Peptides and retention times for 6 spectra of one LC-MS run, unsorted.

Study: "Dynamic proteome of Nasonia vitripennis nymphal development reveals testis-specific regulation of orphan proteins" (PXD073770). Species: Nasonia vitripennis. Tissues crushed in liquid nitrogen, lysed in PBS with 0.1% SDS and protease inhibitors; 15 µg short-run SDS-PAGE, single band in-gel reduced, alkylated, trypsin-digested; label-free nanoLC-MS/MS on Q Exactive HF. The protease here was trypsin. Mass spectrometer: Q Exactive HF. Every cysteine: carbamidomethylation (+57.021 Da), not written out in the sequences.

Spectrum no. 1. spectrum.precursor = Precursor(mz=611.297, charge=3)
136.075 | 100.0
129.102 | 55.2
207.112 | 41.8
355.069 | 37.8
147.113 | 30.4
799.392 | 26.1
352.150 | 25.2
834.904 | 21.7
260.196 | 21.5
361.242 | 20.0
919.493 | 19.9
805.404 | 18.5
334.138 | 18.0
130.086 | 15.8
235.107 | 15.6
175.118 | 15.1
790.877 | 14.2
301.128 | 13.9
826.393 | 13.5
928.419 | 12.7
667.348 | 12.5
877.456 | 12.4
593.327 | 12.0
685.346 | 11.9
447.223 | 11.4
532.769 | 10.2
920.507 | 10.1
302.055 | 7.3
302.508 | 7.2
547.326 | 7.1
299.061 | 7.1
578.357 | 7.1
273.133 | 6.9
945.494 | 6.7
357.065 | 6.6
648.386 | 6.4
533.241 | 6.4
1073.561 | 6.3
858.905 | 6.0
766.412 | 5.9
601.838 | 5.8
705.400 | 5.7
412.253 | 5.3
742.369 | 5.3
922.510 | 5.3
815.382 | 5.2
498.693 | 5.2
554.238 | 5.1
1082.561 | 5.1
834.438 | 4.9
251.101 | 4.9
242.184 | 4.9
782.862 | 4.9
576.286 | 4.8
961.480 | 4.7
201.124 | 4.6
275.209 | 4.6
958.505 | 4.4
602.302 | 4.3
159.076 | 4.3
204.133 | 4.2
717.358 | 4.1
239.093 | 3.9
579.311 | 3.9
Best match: YANNSNYKNDTMIRK (confidence 98%)
Fragment assignments:
136.075	immonium Y
129.102	y1-H2O
207.112	a2
147.113	y1
799.392	y13^2+
834.904	y14^2+
130.086	y1-NH3
235.107	b2
790.877	y13-NH3^2+
826.393	y14-NH3^2+
877.456	y7
685.346	y11^2+
648.386	y5
742.369	y12^2+
tR = 18.7 min

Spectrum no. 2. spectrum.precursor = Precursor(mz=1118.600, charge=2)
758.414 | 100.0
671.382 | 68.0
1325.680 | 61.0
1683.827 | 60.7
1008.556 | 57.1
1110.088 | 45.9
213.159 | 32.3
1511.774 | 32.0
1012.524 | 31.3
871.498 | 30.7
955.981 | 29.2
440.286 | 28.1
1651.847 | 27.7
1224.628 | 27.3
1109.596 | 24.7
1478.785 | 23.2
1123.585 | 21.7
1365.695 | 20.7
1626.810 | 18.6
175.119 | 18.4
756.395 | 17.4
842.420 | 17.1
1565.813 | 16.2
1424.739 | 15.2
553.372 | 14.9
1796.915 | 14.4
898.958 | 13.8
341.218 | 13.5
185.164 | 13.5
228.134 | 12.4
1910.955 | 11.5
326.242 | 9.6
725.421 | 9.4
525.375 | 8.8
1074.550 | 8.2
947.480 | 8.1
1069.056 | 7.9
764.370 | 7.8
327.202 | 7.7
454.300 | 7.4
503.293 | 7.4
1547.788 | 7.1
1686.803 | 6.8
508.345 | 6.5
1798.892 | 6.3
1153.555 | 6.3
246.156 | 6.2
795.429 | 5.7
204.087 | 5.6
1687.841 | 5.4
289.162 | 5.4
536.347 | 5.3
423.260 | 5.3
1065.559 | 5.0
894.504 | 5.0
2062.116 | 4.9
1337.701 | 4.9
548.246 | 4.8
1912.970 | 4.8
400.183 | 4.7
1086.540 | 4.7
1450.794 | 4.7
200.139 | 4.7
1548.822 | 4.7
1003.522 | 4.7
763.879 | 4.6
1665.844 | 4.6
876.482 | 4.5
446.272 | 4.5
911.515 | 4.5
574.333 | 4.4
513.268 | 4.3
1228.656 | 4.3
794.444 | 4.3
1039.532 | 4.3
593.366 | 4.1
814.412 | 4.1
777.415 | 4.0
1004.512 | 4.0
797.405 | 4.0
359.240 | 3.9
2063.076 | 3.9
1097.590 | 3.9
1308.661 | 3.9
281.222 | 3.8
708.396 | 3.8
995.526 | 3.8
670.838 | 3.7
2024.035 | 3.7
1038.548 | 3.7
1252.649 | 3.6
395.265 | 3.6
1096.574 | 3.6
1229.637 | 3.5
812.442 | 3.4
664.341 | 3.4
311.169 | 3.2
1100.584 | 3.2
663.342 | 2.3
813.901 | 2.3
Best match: VLLNLGDSVTTDHISPAGSIAR (confidence 99%)
Fragment assignments:
758.414	y8
671.382	y7
1325.680	y13
1683.827	y17
1008.556	y10
1110.088	precursor-NH3^2+
213.159	b2
1511.774	y15
1012.524	y20^2+
871.498	y9
955.981	y19^2+
440.286	b4
1224.628	y12
1109.596	precursor-H2O^2+
1478.785	b14
1123.585	y11
1365.695	b13
1626.810	y16
175.119	y1
756.395	y15^2+
842.420	y17^2+
1565.813	b15
1424.739	y14
553.372	b5
1796.915	y18
898.958	y18^2+
341.218	LLN internal
185.164	a2
228.134	LN internal
1910.955	y19
326.242	b3
725.421	b7
525.375	a5
1069.056	y21^2+
454.300	LLNL internal
503.293	y5
1547.788	b15-H2O
246.156	y2
795.429	b8-NH3
536.347	b5-NH3
423.260	b4-NH3
1337.701	a13
400.183	NLGD internal
1450.794	a14
200.139	LN-CO internal
1003.522	y20-H2O^2+
446.272	y4
911.515	b9
574.333	y6
794.444	b8-H2O
593.366	b6-NH3
359.240	y3
1308.661	y13-NH3
708.396	b7-NH3
2024.035	y20
1096.574	b11-NH3
812.442	b8
663.342	y13^2+
813.901	y16^2+
tR = 68.7 min

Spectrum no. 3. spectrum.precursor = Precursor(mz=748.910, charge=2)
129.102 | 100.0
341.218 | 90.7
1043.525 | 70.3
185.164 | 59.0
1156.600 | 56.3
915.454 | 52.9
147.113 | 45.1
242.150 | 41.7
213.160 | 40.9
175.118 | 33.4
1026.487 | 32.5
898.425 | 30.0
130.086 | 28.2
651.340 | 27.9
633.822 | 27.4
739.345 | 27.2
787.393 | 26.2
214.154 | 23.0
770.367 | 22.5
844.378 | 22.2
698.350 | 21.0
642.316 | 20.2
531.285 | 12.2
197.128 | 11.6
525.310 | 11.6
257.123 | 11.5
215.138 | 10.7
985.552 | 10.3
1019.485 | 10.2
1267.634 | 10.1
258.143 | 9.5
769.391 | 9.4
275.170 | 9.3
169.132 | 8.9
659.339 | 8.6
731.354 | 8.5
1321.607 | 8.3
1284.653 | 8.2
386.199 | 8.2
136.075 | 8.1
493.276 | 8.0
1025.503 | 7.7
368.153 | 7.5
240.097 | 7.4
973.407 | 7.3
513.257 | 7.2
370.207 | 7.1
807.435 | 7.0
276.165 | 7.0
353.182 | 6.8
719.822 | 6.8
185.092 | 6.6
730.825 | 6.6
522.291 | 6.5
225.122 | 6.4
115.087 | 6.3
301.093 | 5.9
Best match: VLQIQQQQQQQK (confidence 99%)
Fragment assignments:
129.102	y1-H2O
341.218	b3
1043.525	y8
185.164	a2
1156.600	y9
915.454	y7
147.113	y1
242.150	LQ internal
213.160	b2
1026.487	y8-NH3
898.425	y7-NH3
130.086	y1-NH3
787.393	y6
214.154	LQ-CO internal
770.367	y6-NH3
642.316	y5-NH3
531.285	y4
257.123	QQ internal
1267.634	y10-NH3
258.143	y2-NH3
275.170	y2
659.339	y5
1284.653	y10
386.199	y3-NH3
370.207	QIQ internal
tR = 24.8 min

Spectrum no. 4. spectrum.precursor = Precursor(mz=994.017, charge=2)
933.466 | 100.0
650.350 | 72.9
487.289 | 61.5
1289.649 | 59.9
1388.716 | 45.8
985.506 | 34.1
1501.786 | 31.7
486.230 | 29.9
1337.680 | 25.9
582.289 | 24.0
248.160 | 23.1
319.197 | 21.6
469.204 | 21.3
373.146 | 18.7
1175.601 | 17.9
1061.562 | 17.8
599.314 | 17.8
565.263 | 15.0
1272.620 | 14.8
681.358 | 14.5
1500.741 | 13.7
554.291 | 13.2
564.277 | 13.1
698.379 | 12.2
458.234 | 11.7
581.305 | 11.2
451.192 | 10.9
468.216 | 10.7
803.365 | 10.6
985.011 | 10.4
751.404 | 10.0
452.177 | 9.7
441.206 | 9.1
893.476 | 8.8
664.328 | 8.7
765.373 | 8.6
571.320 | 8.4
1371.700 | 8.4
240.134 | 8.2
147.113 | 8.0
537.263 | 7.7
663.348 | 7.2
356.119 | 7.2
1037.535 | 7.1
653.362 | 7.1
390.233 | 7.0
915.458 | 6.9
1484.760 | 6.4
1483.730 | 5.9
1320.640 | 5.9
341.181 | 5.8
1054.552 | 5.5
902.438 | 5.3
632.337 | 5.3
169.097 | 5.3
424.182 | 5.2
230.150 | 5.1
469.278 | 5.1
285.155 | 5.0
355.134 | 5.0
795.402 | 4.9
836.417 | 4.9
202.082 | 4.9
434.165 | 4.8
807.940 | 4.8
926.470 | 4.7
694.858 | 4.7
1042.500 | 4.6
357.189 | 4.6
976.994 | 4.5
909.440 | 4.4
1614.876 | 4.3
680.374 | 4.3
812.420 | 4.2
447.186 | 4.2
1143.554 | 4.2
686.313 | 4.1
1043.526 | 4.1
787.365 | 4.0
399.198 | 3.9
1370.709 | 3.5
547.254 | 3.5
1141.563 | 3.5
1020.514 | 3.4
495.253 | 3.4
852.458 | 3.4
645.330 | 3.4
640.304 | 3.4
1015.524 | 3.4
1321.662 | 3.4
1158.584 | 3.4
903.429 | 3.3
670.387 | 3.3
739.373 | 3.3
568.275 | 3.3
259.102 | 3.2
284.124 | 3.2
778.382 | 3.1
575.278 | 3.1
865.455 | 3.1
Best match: SNGNLLVNNKPADYPAATK (confidence 99%)
Fragment assignments:
933.466	y9
650.350	y6
487.289	y5
1289.649	y12
1388.716	y13
985.506	precursor-NH3^2+
1501.786	y14
486.230	b5
1337.680	b13
582.289	b6-NH3
248.160	y2
319.197	y3
469.204	b5-NH3
373.146	b4
1175.601	y11
1061.562	y10
599.314	b6
1272.620	y12-NH3
681.358	b7-NH3
1500.741	b14
698.379	b7
458.234	y9-H2O^2+
581.305	b6-H2O
468.216	b5-H2O
985.011	precursor-H2O^2+
751.404	y14^2+
893.476	y17^2+
765.373	y7
571.320	a6
1371.700	y13-NH3
240.134	PAA internal
147.113	y1
356.119	b4-NH3
1037.535	b10-NH3
390.233	y4
915.458	y9-H2O
1484.760	y14-NH3
1483.730	b14-NH3
1320.640	b13-NH3
341.181	PAAT internal
1054.552	b10
632.337	y6-H2O
169.097	PA internal
230.150	y2-H2O
469.278	y5-H2O
285.155	GNL internal
355.134	b4-H2O
795.402	b8-NH3
836.417	y8
202.082	b2
807.940	y15^2+
926.470	b9
694.858	y13^2+
357.189	NNK internal
909.440	b9-NH3
1614.876	y15
680.374	b7-H2O
812.420	b8
447.186	PADY internal
399.198	NGNL internal
1370.709	y13-H2O
645.330	y12^2+
1158.584	y11-NH3
670.387	a7
259.102	b3
284.124	PAD internal
tR = 38.0 min

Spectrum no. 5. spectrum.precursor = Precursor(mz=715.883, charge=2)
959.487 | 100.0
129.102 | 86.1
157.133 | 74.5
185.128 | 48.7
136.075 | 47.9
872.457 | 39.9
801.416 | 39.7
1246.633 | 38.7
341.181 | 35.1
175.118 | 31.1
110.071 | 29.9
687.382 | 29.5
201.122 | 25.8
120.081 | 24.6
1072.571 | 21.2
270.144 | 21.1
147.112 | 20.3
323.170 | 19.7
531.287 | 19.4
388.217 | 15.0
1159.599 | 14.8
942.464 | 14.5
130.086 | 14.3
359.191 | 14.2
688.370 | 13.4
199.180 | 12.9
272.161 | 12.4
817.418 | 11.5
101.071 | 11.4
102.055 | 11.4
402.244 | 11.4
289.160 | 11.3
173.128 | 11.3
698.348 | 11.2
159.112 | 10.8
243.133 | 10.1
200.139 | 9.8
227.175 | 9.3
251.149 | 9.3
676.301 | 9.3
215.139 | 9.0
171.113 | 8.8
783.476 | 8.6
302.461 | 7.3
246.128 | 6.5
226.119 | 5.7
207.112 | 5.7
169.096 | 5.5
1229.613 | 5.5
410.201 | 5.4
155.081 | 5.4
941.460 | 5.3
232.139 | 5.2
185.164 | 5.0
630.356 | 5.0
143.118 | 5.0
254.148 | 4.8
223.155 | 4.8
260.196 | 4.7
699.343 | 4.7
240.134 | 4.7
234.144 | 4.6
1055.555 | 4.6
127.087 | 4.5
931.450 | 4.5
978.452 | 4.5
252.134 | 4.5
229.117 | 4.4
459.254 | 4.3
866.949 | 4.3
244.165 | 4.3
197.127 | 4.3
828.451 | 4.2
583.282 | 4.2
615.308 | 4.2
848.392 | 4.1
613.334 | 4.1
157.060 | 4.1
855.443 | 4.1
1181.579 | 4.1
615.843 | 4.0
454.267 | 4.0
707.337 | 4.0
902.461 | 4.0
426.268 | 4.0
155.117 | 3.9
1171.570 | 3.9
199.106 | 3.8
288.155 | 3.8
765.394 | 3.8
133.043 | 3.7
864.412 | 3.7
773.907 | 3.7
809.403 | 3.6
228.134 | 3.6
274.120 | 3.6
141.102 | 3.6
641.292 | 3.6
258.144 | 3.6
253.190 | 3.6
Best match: AISSLSANGVEINR (confidence 99%)
Fragment assignments:
959.487	y9
157.133	a2
185.128	b2
872.457	y8
801.416	b9
1246.633	y12
341.181	b4-H2O
175.118	y1
687.382	y6
201.122	IS internal
1072.571	y10
270.144	ISS-H2O internal
531.287	y4
1159.599	y11
942.464	y9-NH3
359.191	b4
272.161	b3
102.055	immonium E
402.244	y3
289.160	y2
173.128	IS-CO internal
243.133	EI internal
200.139	IN-CO internal
215.139	EI-CO internal
1229.613	y12-NH3
254.148	b3-H2O
1055.555	y10-NH3
229.117	VE internal
244.165	a3
615.308	y12-NH3^2+
613.334	y5-NH3
454.267	b5-H2O
288.155	ISS internal
228.134	IN internal
tR = 48.6 min

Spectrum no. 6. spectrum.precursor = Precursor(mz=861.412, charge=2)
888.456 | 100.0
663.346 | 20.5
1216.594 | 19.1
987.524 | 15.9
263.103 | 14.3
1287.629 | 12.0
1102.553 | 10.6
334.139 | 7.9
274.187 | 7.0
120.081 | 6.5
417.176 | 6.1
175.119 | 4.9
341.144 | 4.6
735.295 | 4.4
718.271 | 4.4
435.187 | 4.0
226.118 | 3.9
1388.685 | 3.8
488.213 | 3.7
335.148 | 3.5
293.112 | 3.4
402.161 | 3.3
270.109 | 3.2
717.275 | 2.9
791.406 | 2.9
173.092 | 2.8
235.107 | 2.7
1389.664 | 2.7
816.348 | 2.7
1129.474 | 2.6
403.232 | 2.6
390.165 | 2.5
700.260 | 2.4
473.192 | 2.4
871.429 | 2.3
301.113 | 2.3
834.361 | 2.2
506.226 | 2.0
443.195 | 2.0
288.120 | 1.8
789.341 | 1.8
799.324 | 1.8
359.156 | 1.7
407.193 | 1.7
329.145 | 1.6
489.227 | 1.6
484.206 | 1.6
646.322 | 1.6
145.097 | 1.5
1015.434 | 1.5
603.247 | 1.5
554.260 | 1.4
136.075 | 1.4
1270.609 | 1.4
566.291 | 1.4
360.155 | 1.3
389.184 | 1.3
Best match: FDATANDVPQPYEVR (confidence 99%)
Fragment assignments:
888.456	y7
663.346	y5
1216.594	y10
987.524	y8
263.103	b2
1287.629	y11
1102.553	y9
334.139	b3
274.187	y2
120.081	immonium F
417.176	b4-H2O
175.119	y1
735.295	b7
718.271	b7-NH3
435.187	b4
226.118	PQ internal
1388.685	y12
488.213	b5-H2O
293.112	YE internal
402.161	TAND internal
270.109	DAT-H2O internal
791.406	y6
173.092	AT internal
235.107	a2
816.348	b8-H2O
403.232	y3
390.165	PYE internal
871.429	y7-NH3
301.113	AND internal
834.361	b8
506.226	b5
288.120	DAT internal
359.156	DATA internal
407.193	a4
329.145	NDV internal
646.322	y5-NH3
145.097	AT-CO internal
603.247	b6-NH3
136.075	immonium Y
1270.609	y11-NH3
566.291	y4
389.184	QPY internal
tR = 56.3 min